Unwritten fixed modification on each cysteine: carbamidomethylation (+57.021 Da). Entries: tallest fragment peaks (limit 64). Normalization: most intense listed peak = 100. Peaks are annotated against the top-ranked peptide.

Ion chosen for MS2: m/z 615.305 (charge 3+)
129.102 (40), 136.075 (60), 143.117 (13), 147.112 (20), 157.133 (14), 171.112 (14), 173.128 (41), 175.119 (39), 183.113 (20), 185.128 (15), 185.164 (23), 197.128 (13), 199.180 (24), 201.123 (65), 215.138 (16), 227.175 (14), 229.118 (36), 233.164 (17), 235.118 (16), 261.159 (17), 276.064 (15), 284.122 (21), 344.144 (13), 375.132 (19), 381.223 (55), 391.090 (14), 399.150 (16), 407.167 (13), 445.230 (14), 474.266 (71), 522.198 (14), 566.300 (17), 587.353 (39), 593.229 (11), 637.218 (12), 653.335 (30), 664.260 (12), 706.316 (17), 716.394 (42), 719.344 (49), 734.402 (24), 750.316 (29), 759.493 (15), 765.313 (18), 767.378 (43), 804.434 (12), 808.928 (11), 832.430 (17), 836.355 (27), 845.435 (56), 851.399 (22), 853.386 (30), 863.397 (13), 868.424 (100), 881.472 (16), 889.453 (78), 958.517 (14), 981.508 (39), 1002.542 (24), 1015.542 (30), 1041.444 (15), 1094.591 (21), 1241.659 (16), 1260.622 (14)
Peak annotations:
- y8, 868.42
- a2, 201.12
- y3, 381.22
- y7, 767.38
- y1-H2O, 129.10
- y9, 981.51
- b2, 229.12
- y6, 653.34
- b6, 750.32
- y8-NH3, 851.40
- y10, 1094.59
- y1, 147.11
- internal DCV, 375.13
- y5, 566.30
- y11, 1241.66
- internal DDC, 391.09
- internal DCVF, 522.20
- b7, 863.40
- b3, 344.14
Sequences that fit:
1) LDDCVFLITNSNAPHK [99%]
Modified residues: only the fixed ones | Molecular formula: C80H126N22O26S | Calculated monoisotopic mass: 1842.8934 Da | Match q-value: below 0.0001 | Organism: Nasonia vitripennis | Residues whose order the peaks leave open: L1-D2, C4-V5, N12-A13, P14-H15

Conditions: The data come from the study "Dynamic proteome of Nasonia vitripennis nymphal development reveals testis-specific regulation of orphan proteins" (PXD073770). Species sampled: Nasonia vitripennis. Proteins were cut into peptides with trypsin. Analysis was carried out on Q Exactive HF.